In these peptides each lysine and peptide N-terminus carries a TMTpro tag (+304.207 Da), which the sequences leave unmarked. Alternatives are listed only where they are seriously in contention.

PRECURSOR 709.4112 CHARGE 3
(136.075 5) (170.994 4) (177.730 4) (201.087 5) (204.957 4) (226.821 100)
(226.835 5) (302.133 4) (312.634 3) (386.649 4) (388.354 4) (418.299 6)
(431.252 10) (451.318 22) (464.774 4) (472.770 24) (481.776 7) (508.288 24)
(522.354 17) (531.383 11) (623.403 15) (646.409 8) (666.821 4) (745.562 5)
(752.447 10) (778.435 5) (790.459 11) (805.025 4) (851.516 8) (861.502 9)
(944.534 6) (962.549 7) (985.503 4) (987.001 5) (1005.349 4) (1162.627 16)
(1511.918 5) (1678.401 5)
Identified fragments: 451.318 [y1 +K], 522.354 [y2 +A], 623.403 [y3 +T], 752.447 [y4 +E], 851.516 [y5 +V], 418.299 [b1 +L], 531.383 [b2 +I], 646.409 [b3 +D], 861.502 [b5 +QS], 962.549 [b6 +T], 1162.627 [b8 +AE], 944.534 [b6-H2O], 302.133 [int. TAE]
Best hit: LIDQSTAEIVETAK
Conf.: 99%
Modified residues: only the fixed ones; Molecular formula: C81[13C]14H162N18[15N]4O31; Calculated monoisotopic mass: 2125.2127 Da; Mass error: -0.5 ppm; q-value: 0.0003; Neutral mass: 2125.212 Da; Stretches of unproven order: Q4-S5, A7-E8

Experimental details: Peptides were produced with trypsin as the protease. The instrument in this experiment was Orbitrap Fusion Lumos.